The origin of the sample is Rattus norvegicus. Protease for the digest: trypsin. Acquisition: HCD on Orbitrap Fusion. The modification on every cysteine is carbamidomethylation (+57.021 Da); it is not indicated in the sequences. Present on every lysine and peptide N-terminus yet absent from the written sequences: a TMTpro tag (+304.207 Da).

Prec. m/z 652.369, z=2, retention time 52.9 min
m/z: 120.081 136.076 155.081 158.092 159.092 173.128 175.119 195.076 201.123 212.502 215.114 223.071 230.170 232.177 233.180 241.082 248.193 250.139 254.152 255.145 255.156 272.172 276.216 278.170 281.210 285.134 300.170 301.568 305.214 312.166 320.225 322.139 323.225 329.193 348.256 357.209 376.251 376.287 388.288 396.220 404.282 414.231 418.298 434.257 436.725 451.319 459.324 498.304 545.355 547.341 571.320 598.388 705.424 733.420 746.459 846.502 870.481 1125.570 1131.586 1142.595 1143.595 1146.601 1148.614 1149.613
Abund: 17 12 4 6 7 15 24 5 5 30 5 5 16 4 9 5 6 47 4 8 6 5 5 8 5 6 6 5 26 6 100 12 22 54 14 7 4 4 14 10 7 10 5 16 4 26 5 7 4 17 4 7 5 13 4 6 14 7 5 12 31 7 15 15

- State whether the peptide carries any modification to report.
  Modifications to report: none.

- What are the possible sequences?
  ELWLEGPR [99%]

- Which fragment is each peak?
  y1-NH3 at 158.092; imm(W) at 159.092; y1 at 175.119; y2-NH3 at 255.145; y2 at 272.172; cleaved tag at 305.214; y3-NH3 at 312.166; y3 at 329.193; b1 at 434.257; b2 at 547.341; y5 at 571.320; a3 at 705.424; b3 at 733.420; b4 at 846.502; y7 at 870.481

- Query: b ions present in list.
  b1, b2, b3 and b4.

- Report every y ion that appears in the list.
  y1, y2, y3, y5 and y7.